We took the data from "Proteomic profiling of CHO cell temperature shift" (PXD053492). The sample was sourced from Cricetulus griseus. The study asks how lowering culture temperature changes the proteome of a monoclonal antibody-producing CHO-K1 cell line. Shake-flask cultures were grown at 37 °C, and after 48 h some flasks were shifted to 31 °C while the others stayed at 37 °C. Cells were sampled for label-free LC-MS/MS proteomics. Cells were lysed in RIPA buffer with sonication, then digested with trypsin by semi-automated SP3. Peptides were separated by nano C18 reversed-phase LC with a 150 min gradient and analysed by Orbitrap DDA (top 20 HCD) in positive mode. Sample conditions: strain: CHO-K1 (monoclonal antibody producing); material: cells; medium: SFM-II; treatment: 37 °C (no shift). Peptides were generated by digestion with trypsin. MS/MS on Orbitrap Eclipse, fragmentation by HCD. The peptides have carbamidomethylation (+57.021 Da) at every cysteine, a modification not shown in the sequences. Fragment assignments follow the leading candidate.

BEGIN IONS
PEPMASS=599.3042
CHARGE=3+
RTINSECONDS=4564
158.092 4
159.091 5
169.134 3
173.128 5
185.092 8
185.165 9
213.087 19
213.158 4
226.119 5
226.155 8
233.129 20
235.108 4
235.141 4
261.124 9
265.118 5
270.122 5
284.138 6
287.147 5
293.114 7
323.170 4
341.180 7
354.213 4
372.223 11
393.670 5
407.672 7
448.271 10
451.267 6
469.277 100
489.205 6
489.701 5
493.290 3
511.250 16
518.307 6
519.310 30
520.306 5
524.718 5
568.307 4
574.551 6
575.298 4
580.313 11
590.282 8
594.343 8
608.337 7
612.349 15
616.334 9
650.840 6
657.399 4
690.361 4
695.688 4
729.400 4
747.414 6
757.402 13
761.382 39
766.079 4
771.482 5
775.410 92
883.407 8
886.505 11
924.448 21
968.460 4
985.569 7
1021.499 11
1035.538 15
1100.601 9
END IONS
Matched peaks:
y3 +PQK: 372.22
y4 +P: 469.28
y4++: 235.14
y6 +YE: 761.38
y7 +Y: 924.45
y8 +P: 1021.50
y8++: 511.25
b2 +KP: 226.16
b5 +WLS: 612.35
b6 +Y: 775.41
b8 +PY: 1035.54
y3-H2O: 354.21
y4-H2O: 451.27
y5-H2O: 580.31
b5-H2O: 594.34
b6-H2O: 757.40
a6: 747.41
PQ internal: 226.12
YP-CO internal: 233.13
YP internal: 261.12
YE-CO internal: 265.12
PW internal: 284.14
YE internal: 293.11
PPQ internal: 323.17
imm(W): 159.09
Peptide: KPWLSYPYYEPPQK, high, 99%
Modified residues: none; Calculated mass: 1794.8981 Da; Share of listed intensity explained: 63%; Protein match: Prenylcysteine oxidase 1 (Pcyox1, G3HXK8); Protein positions: 431-444; Observed mass: 1794.891 Da; Residues whose order the peaks leave open: K1-P2, W3-S5, Y9-E10, P12-K14